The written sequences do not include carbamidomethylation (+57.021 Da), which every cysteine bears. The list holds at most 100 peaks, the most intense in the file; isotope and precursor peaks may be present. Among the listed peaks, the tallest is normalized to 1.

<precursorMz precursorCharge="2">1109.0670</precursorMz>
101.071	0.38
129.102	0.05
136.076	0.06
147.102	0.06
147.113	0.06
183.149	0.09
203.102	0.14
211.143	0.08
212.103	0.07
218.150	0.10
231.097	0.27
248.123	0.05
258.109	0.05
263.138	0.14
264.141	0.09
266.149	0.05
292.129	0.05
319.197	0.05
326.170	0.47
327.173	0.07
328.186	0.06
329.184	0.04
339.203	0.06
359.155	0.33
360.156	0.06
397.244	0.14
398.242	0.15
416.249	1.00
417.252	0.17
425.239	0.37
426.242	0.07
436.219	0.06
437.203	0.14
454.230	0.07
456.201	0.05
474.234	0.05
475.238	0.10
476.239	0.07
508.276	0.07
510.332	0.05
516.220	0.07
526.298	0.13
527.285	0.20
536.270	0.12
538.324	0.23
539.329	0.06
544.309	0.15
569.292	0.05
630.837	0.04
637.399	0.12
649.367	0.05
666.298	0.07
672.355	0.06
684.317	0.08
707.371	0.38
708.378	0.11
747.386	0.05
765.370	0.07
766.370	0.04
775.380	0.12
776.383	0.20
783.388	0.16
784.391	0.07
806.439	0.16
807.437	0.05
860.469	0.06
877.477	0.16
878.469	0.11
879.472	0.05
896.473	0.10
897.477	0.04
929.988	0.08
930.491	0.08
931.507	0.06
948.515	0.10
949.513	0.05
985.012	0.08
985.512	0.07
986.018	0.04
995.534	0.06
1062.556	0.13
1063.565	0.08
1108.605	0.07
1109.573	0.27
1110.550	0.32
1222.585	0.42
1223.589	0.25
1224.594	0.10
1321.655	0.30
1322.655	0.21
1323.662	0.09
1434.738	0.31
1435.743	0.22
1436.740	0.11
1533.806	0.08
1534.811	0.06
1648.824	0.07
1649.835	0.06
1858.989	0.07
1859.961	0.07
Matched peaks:
| m/z | ion |
|---|---|
| 147.113 | y1 +K |
| 218.150 | y2 +A |
| 319.197 | y3 +T |
| 416.249 | y4 +P |
| 544.309 | y5 +Q |
| 707.371 | y6 +Y |
| 806.439 | y7 +V |
| 877.477 | y8 +A |
| 948.515 | y9 +A |
| 1062.556 | y10 +N |
| 1222.585 | y11 +C |
| 1321.655 | y12 +V |
| 1434.738 | y13 +L |
| 1533.806 | y14 +V |
| 1648.824 | y15 +D |
| 929.988 | y17++ +PL |
| 231.097 | b2 +TE |
| 359.155 | b3 +Q |
| 569.292 | b5 +PL |
| 684.317 | b6 +D |
| 783.388 | b7 +V |
| 896.473 | b8 +L |
| 995.534 | b9 +V |
| 129.102 | y1-H2O |
| 398.242 | y4-H2O |
| 526.298 | y5-H2O |
| 527.285 | y5-NH3 |
| 985.012 | y18-H2O++ |
| 765.370 | b7-H2O |
| 203.102 | a2 |
| 183.149 | int PL-CO |
| 211.143 | int PL |
| 258.109 | int EQ |
| 263.138 | int VY |
| 292.129 | int YQ |
| 326.170 | int PLD |
| 328.186 | int LDV |
| 339.203 | int QPL |
| 425.239 | int PLDV |
| 454.230 | int QPLD |
| 538.324 | int PLDVL |
| 101.071 | imm. Q |
| 136.076 | imm. Y |
| 327.173 | int PLD M+1 |
| 360.156 | b3 M+1 |
| 417.252 | y4 M+1 |
| 426.242 | int PLDV M+1 |
| 539.329 | int PLDVL M+1 |
| 708.378 | y6 M+1 |
| 766.370 | b7-H2O M+1 |
| 784.391 | b7 M+1 |
| 807.437 | y7 M+1 |
| 897.477 | b8 M+1 |
| 930.491 | y17++ M+1 |
| 949.513 | y9 M+1 |
| 985.512 | y18-H2O++ M+1 |
| 986.018 | y18-H2O++ M+2 |
| 1063.565 | y10 M+1 |
| 1223.589 | y11 M+1 |
| 1224.594 | y11 M+2 |
| 1322.655 | y12 M+1 |
| 1323.662 | y12 M+2 |
| 1435.743 | y13 M+1 |
| 1436.740 | y13 M+2 |
| 1534.811 | y14 M+1 |
| 1649.835 | y15 M+1 |
Possible peptides:
  TEQPLDVLVCNAAVYQPTAK | firm
Theoretical neutral mass: 2216.1147 Da
Precursor error: +2.1 ppm
Explained intensity: 76%
Bonds covered: 17 of 19
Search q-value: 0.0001
Neutral mass: 2216.119 Da

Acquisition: Sample organism: Arabidopsis thaliana. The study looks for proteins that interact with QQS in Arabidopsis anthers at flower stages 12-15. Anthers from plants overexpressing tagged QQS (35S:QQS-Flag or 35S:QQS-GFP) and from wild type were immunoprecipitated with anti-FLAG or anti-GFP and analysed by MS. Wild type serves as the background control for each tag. Digestion: trypsin. The peptide ions were fragmented by HCD; the mass spectrometer was LTQ.